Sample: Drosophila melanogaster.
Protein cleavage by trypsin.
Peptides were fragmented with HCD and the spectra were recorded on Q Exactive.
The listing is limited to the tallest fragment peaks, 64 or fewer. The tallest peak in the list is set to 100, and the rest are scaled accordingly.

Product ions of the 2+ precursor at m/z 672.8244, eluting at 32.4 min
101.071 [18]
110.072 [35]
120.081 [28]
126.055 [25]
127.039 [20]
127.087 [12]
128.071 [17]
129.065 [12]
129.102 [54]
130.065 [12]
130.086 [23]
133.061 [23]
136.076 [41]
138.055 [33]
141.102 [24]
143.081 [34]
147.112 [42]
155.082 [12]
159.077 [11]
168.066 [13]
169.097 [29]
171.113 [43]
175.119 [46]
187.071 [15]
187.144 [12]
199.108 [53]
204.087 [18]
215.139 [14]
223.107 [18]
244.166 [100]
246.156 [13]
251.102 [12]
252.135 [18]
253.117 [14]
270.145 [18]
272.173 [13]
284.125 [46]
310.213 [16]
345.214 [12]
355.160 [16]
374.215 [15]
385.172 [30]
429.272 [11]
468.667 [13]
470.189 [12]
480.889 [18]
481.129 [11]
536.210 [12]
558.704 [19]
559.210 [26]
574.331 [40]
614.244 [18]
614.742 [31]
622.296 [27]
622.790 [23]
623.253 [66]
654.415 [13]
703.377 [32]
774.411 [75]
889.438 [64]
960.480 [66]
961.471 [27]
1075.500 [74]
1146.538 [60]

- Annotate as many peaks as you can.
  y1 +R at 175.119, y2 +A at 246.156, y3 +Q at 374.215, y5 +SI at 574.331, y6 +E at 703.377, y7 +A at 774.411, y8 +D at 889.438, y9 +A at 960.480, y10 +D at 1075.500, y11 +A at 1146.538, y12^2+ +P at 622.296, b2 +TP at 199.108, b3 +A at 270.145, b4 +D at 385.172, b3-18 at 252.135, a2 at 171.113, PAD internal at 284.125, PADA internal at 355.160, PADAD internal at 470.189, imm Q at 101.071

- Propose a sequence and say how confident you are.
  TPADADAESIQAR (confidence 99%)